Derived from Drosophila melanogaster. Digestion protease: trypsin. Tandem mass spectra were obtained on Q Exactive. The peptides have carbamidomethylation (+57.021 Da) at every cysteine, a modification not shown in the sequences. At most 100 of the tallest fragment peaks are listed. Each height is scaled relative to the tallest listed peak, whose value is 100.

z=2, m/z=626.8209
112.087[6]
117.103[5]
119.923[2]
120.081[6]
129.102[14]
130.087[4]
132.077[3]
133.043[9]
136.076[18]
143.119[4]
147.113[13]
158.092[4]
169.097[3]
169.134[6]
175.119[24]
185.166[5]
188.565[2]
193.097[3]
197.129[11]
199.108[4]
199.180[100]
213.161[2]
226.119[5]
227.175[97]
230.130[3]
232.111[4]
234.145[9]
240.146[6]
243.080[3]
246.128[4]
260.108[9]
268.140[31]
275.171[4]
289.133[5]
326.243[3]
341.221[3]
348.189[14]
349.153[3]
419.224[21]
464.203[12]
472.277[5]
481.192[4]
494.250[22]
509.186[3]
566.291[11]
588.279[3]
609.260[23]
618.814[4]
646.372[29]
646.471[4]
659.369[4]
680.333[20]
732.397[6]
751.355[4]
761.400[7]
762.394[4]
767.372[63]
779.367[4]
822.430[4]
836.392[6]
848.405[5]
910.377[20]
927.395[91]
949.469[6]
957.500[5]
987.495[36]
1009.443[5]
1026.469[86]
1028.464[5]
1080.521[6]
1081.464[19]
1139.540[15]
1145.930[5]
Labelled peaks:
mz,ion
147.113,y(1)
234.145,y(2)
348.189,y(3)
419.224,y(4)
566.291,y(5)
680.333,y(6)
767.372,y(7)
927.395,y(8)
464.203,y(8)^2+
1026.469,y(9)
1139.540,y(10)
227.175,b(2)
326.243,b(3)
129.102,y(1)-H2O
130.087,y(1)-NH3
910.377,y(8)-NH3
1009.443,y(9)-NH3
199.180,a(2)
185.166,int. LV-CO
213.161,int. LV
232.111,int. VC-CO
260.108,int. VC
349.153,int. SNF
120.081,Imm-F
133.043,Imm-C(cam)
Possible peptides:
1. ILVCSNFANSK (0.99)
Chemical formula: C54H89N15O17S
Cleavages seen: 10 of 10
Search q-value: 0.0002
Order not shown by the fragments: none